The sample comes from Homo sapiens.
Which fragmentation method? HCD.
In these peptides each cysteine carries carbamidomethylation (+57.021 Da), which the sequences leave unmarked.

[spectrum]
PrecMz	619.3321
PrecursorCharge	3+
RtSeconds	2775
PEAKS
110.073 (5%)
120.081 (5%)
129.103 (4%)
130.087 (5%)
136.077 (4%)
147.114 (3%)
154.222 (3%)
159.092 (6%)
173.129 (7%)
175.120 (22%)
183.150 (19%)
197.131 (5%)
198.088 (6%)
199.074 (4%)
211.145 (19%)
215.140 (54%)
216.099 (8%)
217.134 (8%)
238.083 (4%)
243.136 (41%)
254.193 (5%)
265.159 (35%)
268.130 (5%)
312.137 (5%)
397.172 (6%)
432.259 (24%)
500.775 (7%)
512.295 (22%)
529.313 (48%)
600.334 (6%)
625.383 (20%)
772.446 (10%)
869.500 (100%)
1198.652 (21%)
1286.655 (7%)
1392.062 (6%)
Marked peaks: y1 (175.120) | y4 (512.295) | y5 (625.383) | y6 (772.446) | y7 (869.500) | y8(2+) (500.775) | y10 (1198.652) | b2 (243.136) | a2 (215.140) | internal-SQ-H2O (198.088) | internal-SQ (216.099) | Imm-H (110.073) | Imm-F (120.081)
Peptide: LEISQSPTMPFLSLHR 99%
Theoretical neutral mass: 1854.9662 Da
Intensity explained: 57%
Cleavages seen: 8 of 15
Source protein: TIR domain-containing adapter molecule 1 (TICAM1, Q8IUC6)
Protein positions: 207-222
Precursor neutral mass: 1854.974 Da